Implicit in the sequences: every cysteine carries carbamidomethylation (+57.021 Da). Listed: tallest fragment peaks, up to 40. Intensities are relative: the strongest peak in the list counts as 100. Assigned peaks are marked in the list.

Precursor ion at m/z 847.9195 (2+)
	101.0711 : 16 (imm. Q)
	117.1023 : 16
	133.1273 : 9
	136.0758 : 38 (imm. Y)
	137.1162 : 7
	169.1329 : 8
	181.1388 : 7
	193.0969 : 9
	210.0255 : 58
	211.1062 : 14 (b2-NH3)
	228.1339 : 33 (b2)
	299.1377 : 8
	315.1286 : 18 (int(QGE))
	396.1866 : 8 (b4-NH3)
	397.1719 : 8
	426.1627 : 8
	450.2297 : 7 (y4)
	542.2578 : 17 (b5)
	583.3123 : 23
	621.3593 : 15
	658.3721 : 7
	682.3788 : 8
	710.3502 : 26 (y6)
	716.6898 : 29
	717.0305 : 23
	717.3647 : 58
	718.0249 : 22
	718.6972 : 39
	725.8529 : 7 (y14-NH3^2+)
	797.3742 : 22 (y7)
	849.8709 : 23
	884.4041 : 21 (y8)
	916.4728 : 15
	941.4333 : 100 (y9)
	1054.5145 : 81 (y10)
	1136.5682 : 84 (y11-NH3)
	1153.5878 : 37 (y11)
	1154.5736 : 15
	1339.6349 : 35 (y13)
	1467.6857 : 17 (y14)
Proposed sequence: VQQGEVLGSSPYTSSR
Est. probability: 0.99
Mods: none | Calculated monoisotopic mass: 1693.8271 Da | Bond coverage: 9 of 15 | From protein: Proline-, glutamic acid- and leucine-rich protein 1 (PELP1, Q8IZL8) | Taxon: Homo sapiens

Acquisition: The analysed material came from Homo sapiens. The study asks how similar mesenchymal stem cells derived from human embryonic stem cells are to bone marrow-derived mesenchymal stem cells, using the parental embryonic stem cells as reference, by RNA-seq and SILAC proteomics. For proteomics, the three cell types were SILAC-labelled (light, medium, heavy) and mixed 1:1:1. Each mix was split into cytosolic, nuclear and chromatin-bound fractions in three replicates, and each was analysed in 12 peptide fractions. Sample conditions: material: cultured cells; method: SILAC triplex (light, medium, heavy), Q Exactive HCD DDA; mixed cell types: embryonic stem cells, embryonic stem cell-derived MSC, bone marrow-derived MSC; extract: cytosolic protein fraction; fraction: 6. Ion dissociation was performed by HCD.